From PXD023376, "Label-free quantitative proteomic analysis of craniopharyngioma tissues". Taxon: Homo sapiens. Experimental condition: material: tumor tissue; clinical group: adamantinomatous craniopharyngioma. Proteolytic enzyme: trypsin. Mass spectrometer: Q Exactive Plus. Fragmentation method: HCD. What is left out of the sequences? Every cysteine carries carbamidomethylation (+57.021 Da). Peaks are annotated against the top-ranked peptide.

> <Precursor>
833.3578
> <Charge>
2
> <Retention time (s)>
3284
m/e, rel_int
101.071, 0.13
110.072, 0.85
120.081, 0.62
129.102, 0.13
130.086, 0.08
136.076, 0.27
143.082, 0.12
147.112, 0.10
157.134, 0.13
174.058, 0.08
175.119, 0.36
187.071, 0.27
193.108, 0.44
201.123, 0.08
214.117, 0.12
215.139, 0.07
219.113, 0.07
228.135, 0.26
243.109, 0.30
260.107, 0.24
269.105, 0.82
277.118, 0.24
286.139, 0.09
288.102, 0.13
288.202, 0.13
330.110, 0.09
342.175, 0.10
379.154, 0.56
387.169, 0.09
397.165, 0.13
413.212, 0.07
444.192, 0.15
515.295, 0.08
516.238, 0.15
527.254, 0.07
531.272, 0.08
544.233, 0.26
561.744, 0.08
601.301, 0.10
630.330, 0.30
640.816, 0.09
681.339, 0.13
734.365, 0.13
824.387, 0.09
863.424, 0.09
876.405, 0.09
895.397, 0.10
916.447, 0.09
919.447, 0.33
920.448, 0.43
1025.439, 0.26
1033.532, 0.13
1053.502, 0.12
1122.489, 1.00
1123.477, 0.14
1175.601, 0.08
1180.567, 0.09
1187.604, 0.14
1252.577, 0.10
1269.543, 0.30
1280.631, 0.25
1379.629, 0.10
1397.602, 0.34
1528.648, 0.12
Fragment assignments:
- y1, 175.119
- y8, 1025.439
- y9, 1122.489
- y9^2+, 561.744
- y10, 1269.543
- y11, 1397.602
- y12, 1528.648
- b2, 269.105
- b3, 397.165
- b4, 544.233
- y11-H2O, 1379.629
- b3-H2O, 379.154
- a4, 516.238
- internal-MQ, 260.107
- imm. Q, 101.071
- imm. H, 110.072
- imm. F, 120.081
- imm. Y, 136.076
Best hit: HMQFPPMYEENSR (near certain, 99%)
Mods: none
Theoretical neutral mass: 1664.7075 Da
Precursor error: -3.9 ppm
Cleavages seen: 6 of 12
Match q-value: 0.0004
Source protein: Secretogranin-2 (SCG2, P13521)
Residues: 163-175
Observed mass: 1664.701 Da